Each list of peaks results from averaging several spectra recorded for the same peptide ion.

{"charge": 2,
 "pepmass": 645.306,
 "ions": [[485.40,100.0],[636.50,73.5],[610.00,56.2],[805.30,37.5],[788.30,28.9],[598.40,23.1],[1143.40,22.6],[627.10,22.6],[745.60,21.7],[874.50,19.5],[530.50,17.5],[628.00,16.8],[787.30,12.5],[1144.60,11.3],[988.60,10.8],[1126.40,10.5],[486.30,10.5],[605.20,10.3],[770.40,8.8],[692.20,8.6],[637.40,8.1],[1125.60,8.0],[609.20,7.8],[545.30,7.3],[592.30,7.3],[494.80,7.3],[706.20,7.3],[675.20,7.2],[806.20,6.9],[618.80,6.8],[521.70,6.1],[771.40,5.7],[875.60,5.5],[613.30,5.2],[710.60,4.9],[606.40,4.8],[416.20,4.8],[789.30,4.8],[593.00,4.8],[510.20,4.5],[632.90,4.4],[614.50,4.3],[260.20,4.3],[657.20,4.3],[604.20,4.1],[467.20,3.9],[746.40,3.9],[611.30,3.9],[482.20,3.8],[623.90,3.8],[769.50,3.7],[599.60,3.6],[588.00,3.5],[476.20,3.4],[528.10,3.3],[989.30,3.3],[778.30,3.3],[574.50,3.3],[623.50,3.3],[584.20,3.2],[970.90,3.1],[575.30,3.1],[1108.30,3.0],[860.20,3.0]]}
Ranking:
  DDANEM[Oxidation]LPQLK [0.99]
Modified residues: oxidation on M6; Formula: C53H88N14O21S; Monoisotopic mass: 1288.5969 Da; Backbone bonds with an ion: 8 of 10; Protein: Uncharacterized hydrolase C215.10 (SPBC215.10, O94314); Residues: 158-168; Order not shown by the fragments: P8-Q9
Interpreted peaks:
  260.20 y2
  416.20 b4
  485.40 y4
  486.30 y4+i
  494.80 y8^2
  528.10 b5-17
  530.50 y9^2
  545.30 b5
  598.40 y5
  599.60 y5+i
  636.50 precursor-18^2
  675.20 b6-17
  692.20 b6
  745.60 y6
  746.40 y6+i
  787.30 b7-18
  788.30 b7-17
  789.30 b7-17+i
  805.30 b7
  806.20 b7+i
  874.50 y7
  875.60 y7+i
  988.60 y8
  1125.60 b10-18
  1126.40 b10-17
  1143.40 b10
  1144.60 b10+i

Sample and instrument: Species: Schizosaccharomyces pombe. How were the ions fragmented? By CID. Fragments were measured at unit resolution, so match them within 0.5 m/z.